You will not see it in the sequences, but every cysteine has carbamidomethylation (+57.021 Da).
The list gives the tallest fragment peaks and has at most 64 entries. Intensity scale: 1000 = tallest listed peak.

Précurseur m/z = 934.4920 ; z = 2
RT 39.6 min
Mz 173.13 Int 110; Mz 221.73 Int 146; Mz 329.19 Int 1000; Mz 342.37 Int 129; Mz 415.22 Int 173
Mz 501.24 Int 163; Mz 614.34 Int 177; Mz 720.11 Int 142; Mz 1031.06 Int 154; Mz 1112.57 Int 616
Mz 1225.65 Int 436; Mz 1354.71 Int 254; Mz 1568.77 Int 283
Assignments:
329.19,y3
501.24,y5
614.34,y6
1112.57,y11
1225.65,y12
1354.71,y13
1568.77,y15
415.22,b4
173.13,a2
Top candidate: SLVDVELGQEALLGDPGR
Probability correct: 90%
Theoretical neutral mass: 1866.9687 Da
Matched intensity: 85%
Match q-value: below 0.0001
Specificity: one end was not made by the enzyme
Stretches of unproven order: S1-V3, G8-L12, G14-D15, P16-R18

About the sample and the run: Source organism: Ferrimicrobium acidiphilum DSM 19497. The study asks which respiratory proteins let the acidophilic actinobacterium Ferrimicrobium acidiphilum oxidise extracellular ferrous iron, combining in situ absorbance kinetics on intact cells with genomic and proteomic analysis. For the proteome, a single cell pellet was digested and fractionated offline into 12 fractions, each analysed by LC-MS/MS. Conditions of this sample: strain: DSM 19497; material: cells. The peptides come from proteins digested with trypsin. The instrument was Orbitrap Fusion, and the fragmentation method was HCD.